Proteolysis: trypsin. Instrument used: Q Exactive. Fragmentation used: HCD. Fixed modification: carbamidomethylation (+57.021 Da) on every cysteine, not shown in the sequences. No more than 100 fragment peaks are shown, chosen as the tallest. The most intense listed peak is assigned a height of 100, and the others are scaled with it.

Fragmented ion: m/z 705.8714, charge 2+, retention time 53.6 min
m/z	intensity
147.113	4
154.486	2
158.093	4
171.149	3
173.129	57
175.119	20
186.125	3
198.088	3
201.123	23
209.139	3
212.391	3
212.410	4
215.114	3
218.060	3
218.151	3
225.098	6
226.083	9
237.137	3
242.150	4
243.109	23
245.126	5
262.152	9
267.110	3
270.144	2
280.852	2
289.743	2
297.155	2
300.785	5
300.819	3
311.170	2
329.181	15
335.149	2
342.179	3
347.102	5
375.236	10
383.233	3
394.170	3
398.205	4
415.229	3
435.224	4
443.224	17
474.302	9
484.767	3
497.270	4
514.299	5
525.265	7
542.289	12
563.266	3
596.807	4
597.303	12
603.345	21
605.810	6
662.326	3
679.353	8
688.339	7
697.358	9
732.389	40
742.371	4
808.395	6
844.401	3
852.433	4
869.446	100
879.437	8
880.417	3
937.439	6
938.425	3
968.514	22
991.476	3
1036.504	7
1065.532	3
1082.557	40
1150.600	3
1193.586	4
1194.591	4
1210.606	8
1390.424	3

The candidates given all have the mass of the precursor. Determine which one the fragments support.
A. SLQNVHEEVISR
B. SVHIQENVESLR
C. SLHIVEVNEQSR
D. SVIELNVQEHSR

Answer A: SLQNVHEEVISR. b and y ions matched: 21 for A, 5 for B, 5 for C and 2 for D.

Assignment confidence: firm
What each peak is: 158.093: y1-NH3; 173.129: a2; 175.119: y1; 201.123: b2; 215.114: QN-CO internal; 242.150: LQ internal; 243.109: QN internal; 245.126: y2-NH3; 262.152: y2; 267.110: HE internal; 311.170: b3-H2O; 329.181: b3; 342.179: QNV internal; 375.236: y3; 415.229: a4; 435.224: y7^2; 443.224: b4; 474.302: y4; 484.767: y8^2; 514.299: a5; 525.265: b5-NH3; 542.289: b5; 596.807: y10-H2O^2; 597.303: y10-NH3^2; 603.345: y5; 605.810: y10^2; 662.326: b6-NH3; 679.353: b6; 697.358: p-NH3^2; 732.389: y6; 808.395: b7; 869.446: y7; 937.439: b8; 968.514: y8; 1036.504: b9; 1065.532: y9-NH3; 1082.557: y9; 1193.586: y10-NH3; 1194.591: y10-NH3+i; 1210.606: y10